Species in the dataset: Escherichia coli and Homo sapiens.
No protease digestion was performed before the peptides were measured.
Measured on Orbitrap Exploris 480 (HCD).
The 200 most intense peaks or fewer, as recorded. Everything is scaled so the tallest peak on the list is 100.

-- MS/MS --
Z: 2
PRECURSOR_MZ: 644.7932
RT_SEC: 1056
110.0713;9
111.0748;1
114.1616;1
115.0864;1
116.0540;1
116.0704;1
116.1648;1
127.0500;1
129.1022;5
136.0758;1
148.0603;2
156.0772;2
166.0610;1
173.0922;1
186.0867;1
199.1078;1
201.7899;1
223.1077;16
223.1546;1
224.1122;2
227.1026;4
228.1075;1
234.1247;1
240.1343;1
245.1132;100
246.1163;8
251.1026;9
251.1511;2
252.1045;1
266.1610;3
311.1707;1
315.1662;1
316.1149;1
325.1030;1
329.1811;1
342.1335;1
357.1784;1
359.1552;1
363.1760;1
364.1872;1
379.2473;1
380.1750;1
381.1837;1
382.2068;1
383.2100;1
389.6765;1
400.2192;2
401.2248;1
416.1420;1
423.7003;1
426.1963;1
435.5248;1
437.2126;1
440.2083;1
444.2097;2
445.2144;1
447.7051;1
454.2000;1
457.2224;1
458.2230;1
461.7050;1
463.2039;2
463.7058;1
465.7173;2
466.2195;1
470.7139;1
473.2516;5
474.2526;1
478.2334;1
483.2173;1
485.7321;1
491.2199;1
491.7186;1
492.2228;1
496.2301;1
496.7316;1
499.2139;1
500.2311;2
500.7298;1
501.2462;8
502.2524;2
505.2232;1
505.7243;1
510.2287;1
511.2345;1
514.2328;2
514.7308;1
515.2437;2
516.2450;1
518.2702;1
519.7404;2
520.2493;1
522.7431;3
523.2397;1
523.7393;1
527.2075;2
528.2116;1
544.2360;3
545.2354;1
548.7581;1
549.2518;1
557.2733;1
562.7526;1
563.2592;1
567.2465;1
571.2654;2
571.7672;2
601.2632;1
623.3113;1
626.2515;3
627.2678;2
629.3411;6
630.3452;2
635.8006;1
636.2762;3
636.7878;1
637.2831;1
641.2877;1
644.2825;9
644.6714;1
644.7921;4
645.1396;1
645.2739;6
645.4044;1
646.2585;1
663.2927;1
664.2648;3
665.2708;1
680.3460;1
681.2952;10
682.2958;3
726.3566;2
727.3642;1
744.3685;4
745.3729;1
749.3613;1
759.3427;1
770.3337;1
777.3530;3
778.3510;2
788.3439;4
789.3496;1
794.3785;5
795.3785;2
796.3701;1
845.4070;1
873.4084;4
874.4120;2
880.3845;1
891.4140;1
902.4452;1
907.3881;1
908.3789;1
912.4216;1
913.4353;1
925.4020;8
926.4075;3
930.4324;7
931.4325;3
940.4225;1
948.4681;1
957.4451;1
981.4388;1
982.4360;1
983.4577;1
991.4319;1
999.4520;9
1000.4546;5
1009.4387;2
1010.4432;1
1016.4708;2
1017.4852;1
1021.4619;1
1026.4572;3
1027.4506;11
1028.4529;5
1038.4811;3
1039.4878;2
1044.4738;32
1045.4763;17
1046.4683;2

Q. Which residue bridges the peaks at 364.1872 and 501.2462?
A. The two peaks differ by 137.0590; this matches histidine (H), residue mass 137.0589.

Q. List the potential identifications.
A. SYLHKDEGNPE
ID confidence: 99%

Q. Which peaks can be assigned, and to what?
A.
110.0713  imm H
111.0748  imm H M+1
136.0758  imm Y
148.0603  y1
223.1077  a2
223.1546  int LH-CO
224.1122  a2 M+1
227.1026  y2-H2O
228.1075  y2-H2O M+1
245.1132  y2
246.1163  y2 M+1
251.1026  b2
251.1511  int LH
252.1045  b2 M+1
266.1610  int HK
342.1335  y3-NH3
359.1552  y3
364.1872  b3
379.2473  int LHK
416.1420  int DEGN
437.2126  b7 2+
454.2000  y8-H2O 2+
463.2039  y8 2+
463.7058  y8 2+ M+1
465.7173  b8 2+
466.2195  b8 2+ M+1
473.2516  a4
474.2526  a4 M+1
501.2462  b4
502.2524  b4 M+1
510.2287  int HKDE
511.2345  int HKDE M+1
514.2328  b9-NH3 2+
514.7308  b9-NH3 2+ M+1
519.7404  y9 2+
522.7431  b9 2+
523.2397  b9 2+ M+1
523.7393  b9 2+ M+2
527.2075  y5-H2O
528.2116  y5-H2O M+1
562.7526  b10-NH3 2+
563.2592  b10-NH3 2+ M+1
571.2654  b10 2+
571.7672  b10 2+ M+1
629.3411  b5
630.3452  b5 M+1
636.2762  prec-NH3 2+
644.7921  prec 2+
726.3566  b6-H2O
727.3642  b6-H2O M+1
744.3685  b6
745.3729  b6 M+1
770.3337  y7-H2O
788.3439  y7
789.3496  y7 M+1
873.4084  b7
874.4120  b7 M+1
907.3881  y8-H2O
908.3789  y8-NH3
912.4216  b8-H2O
925.4020  y8
926.4075  y8 M+1
930.4324  b8
931.4325  b8 M+1
1021.4619  y9-NH3
1026.4572  b9-H2O
1027.4506  b9-NH3
1028.4529  b9-NH3 M+1
1038.4811  y9
1039.4878  y9 M+1
1044.4738  b9
1045.4763  b9 M+1